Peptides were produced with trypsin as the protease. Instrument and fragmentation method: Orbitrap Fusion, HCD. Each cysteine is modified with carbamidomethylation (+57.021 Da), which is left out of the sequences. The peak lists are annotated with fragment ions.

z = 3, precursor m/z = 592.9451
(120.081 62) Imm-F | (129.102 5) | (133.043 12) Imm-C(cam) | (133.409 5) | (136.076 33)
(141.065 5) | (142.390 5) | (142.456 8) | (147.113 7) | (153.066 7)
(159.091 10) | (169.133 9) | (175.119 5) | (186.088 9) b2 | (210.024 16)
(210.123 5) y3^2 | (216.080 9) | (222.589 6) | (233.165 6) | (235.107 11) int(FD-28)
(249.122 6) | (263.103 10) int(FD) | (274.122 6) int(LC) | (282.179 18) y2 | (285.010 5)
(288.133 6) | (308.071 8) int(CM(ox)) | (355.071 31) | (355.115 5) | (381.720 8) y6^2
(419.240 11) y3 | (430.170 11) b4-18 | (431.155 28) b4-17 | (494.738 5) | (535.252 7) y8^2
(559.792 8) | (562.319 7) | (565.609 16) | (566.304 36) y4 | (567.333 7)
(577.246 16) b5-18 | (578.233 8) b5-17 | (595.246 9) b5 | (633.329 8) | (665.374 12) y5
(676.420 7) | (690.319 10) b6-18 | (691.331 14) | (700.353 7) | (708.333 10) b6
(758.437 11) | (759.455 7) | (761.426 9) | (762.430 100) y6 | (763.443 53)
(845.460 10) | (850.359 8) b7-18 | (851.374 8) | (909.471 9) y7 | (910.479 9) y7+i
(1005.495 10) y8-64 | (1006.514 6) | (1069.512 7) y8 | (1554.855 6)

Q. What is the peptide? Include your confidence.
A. {"QGFDFLCM(ox)PVFHPR(+10)": 0.99}